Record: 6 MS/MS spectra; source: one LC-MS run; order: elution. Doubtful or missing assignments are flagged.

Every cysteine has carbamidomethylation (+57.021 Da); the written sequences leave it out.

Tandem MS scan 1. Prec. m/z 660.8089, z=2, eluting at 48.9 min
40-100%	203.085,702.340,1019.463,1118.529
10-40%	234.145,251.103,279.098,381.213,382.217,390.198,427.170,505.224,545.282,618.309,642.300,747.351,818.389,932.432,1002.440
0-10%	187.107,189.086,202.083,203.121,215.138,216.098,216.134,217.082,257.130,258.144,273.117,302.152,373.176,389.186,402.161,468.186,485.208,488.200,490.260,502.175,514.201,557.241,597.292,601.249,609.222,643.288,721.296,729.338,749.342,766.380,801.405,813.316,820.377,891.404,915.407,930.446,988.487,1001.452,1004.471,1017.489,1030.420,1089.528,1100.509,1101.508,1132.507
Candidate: AMVSNAQ[+0.9840]LDNEK
Confidence in the match: firm, 99%
Not ruled out: none close
Matched intensity: 60%
Residues whose order the peaks leave open: A1-M2, N10-K12
Interpreted peaks:
187.11 → VS internal
202.08 → SN internal
203.09 → b2
258.14 → y2-18
273.12 → SNA internal
302.15 → b3
373.18 → y3-17
389.19 → b4
390.20 → y3
402.16 → SNAQ[+0.9840] internal
488.20 → y4-17
505.22 → y4
557.24 → b6-17
618.31 → y5
729.34 → y6-18
747.35 → y6
818.39 → y7
915.41 → y8-17
932.43 → y8
1001.45 → y9-18
1002.44 → y9-17
1019.46 → y9
1101.51 → y10-17
1118.53 → y10

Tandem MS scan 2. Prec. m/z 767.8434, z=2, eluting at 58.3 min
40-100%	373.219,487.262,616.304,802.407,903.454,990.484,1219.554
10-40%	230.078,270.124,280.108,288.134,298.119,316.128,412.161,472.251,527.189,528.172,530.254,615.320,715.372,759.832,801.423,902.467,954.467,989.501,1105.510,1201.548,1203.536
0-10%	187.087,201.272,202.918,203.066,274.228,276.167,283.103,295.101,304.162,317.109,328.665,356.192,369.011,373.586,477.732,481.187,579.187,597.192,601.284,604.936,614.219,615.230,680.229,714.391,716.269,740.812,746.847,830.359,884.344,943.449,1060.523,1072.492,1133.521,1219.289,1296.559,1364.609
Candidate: EWNDSTSVQ[+0.9840]NPTR
Confidence in the match: firm, 98%
Not ruled out: none close
Matched intensity: 66%
Source protein: Deoxynucleoside triphosphate triphosphohydrolase SAMHD1 (SAMHD1, Q9Y3Z3)
Protein's organism: Homo sapiens
Residues whose order the peaks leave open: E1-W2, T12-R13
Interpreted peaks:
203.07 → DS internal
230.08 → ND internal
276.17 → y2
288.13 → a2
298.12 → b2-18
316.13 → b2
317.11 → NDS internal
356.19 → y3-17
373.22 → y3
412.16 → b3-18
487.26 → y4
527.19 → b4-18
528.17 → b4-17
614.22 → b5-18
616.30 → y5
715.37 → y6
802.41 → y7
903.45 → y8
990.48 → y9
1105.51 → y10
1201.55 → y11-18
1219.55 → y11

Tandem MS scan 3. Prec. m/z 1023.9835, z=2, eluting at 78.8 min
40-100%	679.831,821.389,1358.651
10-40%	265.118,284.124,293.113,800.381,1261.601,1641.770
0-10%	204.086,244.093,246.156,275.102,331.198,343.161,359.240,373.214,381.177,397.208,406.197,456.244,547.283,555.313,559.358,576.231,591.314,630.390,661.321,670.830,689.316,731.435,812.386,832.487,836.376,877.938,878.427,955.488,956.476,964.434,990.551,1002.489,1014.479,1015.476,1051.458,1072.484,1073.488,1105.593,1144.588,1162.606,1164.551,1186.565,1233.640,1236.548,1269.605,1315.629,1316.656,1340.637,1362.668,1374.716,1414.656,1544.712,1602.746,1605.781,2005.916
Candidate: EYIPGQ[+0.9840]PPLSQSSDSSPTR
Confidence in the match: firm, 99%
Not ruled out: none close
Matched intensity: 74%
Source protein: Bifunctional glutamate/proline--tRNA ligase (EPRS1, P07814)
Protein's organism: Homo sapiens
Residues whose order the peaks leave open: E1-Y2, G5-Q6, S12-D14, P17-R19
Interpreted peaks:
265.12 → a2
275.10 → b2-18
284.12 → PGQ[+0.9840] internal
293.11 → b2
373.21 → y3
381.18 → PGQ[+0.9840]P internal
397.21 → IPGQ[+0.9840] internal
406.20 → b3
547.28 → y5
591.31 → PGQ[+0.9840]PPL internal
661.32 → a6
670.83 → y13-18^2+
679.83 → y13^2+
689.32 → b6
812.39 → y16-18^2+
821.39 → y16^2+
836.38 → y8
877.94 → y17^2+
964.43 → y9
1015.48 → precursor-17^2+
1051.46 → y10
1164.55 → y11
1261.60 → y12
1340.64 → y13-18
1358.65 → y13
1544.71 → y15
1641.77 → y16

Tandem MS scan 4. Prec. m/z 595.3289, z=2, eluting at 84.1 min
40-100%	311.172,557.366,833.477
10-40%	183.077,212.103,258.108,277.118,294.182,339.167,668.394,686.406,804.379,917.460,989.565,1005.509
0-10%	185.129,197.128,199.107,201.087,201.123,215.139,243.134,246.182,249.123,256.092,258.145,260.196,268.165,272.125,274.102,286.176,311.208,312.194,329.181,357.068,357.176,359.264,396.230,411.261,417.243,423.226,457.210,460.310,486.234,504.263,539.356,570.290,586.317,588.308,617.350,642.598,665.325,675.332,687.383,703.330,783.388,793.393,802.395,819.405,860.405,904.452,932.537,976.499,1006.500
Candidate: Q[+0.9840]AGVFEPTIVK
Confidence in the match: firm, 99%
Not ruled out: none close
Matched intensity: 61%
Source protein: T-complex protein 1 subunit alpha (TCP1, P17987)
Protein's organism: Homo sapiens
Residues whose order the peaks leave open: Q1-A2, V10-K11
Interpreted peaks:
183.08 → b2-18
197.13 → TI-18 internal
199.11 → PT internal
201.09 → b2
215.14 → TI internal
246.18 → y2
249.12 → FE-28 internal
258.11 → b3
277.12 → FE internal
329.18 → a4
339.17 → b4-18
357.18 → b4
359.26 → y3
411.26 → PTIV internal
417.24 → y7^2+
460.31 → y4
486.23 → b5-18
539.36 → y5-18
557.37 → y5
586.32 → precursor-18^2+
668.39 → y6-18
686.41 → y6
833.48 → y7
932.54 → y8
989.57 → y9

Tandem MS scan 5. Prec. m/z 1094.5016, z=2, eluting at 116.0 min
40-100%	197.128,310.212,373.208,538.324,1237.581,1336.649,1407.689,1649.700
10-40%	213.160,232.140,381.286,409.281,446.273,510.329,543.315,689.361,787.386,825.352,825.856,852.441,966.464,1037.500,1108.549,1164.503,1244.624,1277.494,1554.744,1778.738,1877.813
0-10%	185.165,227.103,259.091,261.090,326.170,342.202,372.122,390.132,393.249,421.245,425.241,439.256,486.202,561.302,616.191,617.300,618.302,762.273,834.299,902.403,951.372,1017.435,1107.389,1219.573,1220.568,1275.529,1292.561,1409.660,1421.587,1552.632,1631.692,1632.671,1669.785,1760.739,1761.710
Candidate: PVIVEPMEQFDDEDGLPEK isolated at M+1
Confidence in the match: good, 90%
Not ruled out: none close
Matched intensity: 56%
Source protein: Paraspeckle component 1 (PSPC1, Q8WXF1)
Protein's organism: Homo sapiens
Residues whose order the peaks leave open: P1-V2, P6-E8, E13-D14, G15-L16, P17-K19
Interpreted peaks:
185.17 → VI-28 internal
197.13 → b2
213.16 → VI internal
227.10 → EP internal
261.09 → ME internal
310.21 → b3
326.17 → VEP internal
342.20 → IVE internal
373.21 → y3
381.29 → a4
409.28 → b4
439.26 → IVEP internal
486.20 → PMEQ internal
510.33 → a5
538.32 → b5
543.32 → y5
787.39 → y7
825.35 → y14^2+
825.86 → y14^2+ M+1
902.40 → y8
1017.44 → y9
1164.50 → y10
1275.53 → y11-17
1292.56 → y11
1631.69 → y14-18
1632.67 → y14-17
1649.70 → y14
1760.74 → y15-18
1761.71 → y15-17
1778.74 → y15
1877.81 → y16

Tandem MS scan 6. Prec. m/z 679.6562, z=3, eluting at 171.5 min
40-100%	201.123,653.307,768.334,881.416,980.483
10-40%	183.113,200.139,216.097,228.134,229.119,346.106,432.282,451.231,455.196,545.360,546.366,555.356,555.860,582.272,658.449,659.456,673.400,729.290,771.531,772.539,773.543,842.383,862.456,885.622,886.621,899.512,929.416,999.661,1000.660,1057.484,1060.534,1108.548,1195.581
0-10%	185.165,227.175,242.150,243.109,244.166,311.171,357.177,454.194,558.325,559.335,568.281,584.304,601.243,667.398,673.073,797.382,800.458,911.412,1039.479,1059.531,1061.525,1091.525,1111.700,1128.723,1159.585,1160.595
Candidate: N[+0.9840]LDQEQLSQVLDAMFER
Confidence in the match: fair, 65%
Not ruled out: NLDQ[+0.9840]EQLSQVLDAMFER (speculative, 30%)
The fragments leave the site open.
Source protein: cAMP-dependent protein kinase type II-alpha regulatory subunit (PRKAR2A, P13861)
Protein's organism: Homo sapiens
Interpreted peaks (top candidate):
200.14 → QV-28 internal
201.12 → a2
216.10 → SQ internal
228.13 → QV internal
229.12 → b2
242.15 → QL internal
357.18 → LDQ internal
451.23 → y3
454.19 → b4-18
582.27 → y4
601.24 → b5
653.31 → y5
768.33 → y6
842.38 → b7
881.42 → y7
911.41 → b8-18
929.42 → b8
980.48 → y8
1039.48 → b9-18
1057.48 → b9
1091.53 → y9-17
1108.55 → y9
1195.58 → y10

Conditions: The sample comes from Homo sapiens. Human cell lysate tryptic digest; online SCX (homemade column, salt steps 5–500 mM plus flow-through) to trap to 50 cm EASY-Spray C18 RP UHPLC, or 1D RP gradients 45–600 min; Q Exactive DDA. Recorded for this sample: run type: fraction series; material: cell lysate tryptic digest; method: 2D SCX-RP UHPLC-MS/MS, long gradients; fraction: SCX 10 mM salt step. Protease for the digest: trypsin. Fragmented by HCD.